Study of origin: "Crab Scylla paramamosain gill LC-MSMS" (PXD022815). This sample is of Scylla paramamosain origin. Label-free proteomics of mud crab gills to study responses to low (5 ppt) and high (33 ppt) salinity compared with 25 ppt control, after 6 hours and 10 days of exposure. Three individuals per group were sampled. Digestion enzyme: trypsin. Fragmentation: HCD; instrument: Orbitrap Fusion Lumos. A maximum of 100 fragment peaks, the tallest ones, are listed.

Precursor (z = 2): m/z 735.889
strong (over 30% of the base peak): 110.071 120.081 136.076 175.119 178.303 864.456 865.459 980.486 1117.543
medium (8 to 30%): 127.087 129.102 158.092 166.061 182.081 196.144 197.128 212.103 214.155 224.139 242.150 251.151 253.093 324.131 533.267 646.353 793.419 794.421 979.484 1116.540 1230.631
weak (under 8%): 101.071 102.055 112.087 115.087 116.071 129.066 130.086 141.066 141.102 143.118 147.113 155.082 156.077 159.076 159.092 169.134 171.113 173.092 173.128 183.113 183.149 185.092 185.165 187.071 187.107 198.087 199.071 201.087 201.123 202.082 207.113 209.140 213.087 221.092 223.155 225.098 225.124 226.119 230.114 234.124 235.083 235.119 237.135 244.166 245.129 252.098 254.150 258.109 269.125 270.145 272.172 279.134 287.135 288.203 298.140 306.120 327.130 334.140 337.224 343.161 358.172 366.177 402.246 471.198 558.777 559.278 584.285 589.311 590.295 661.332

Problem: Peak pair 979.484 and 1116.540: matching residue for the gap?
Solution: Difference 137.056, in line with histidine (H) (residue mass 137.059).

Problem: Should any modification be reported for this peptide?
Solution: No reportable modification.

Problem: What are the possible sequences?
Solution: QLIHDAFISAAER
Confidence in the match: confident, 99%

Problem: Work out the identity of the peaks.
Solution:
- y1+, 175.119
- y5+, 533.267
- y6+, 646.353
- y7+, 793.419
- y8+, 864.456
- y9+, 979.484
- y10+, 1116.540
- y10++, 558.777
- b2+, 242.150
- y1-NH3+, 158.092
- y2-NH3+, 287.135
- y3-NH3+, 358.172
- b2-H2O+, 224.139
- b2-NH3+, 225.124
- b3-H2O+, 337.224
- b5-H2O+, 589.311
- b5-NH3+, 590.295
- b6-NH3+, 661.332
- a1+, 101.071
- a2+, 214.155
- int SAA-H2O, 212.103
- int SAA, 230.114
- int HDA, 324.131
- int DAF, 334.140
- int IHD, 366.177
- int HDAF, 471.198
- Imm-E, 102.055
- Imm-H, 110.071
- Imm-R-NH3, 112.087
- Imm-F, 120.081

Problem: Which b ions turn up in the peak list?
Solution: b2.

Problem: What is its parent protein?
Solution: Proteasome subunit beta (O3P69_014914, A0AAW0TZX2), residues 176 to 188.

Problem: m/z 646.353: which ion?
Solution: The identity of the m/z 646.353 peak is y6+: the last 6 residues (ISAAER), charge 1+.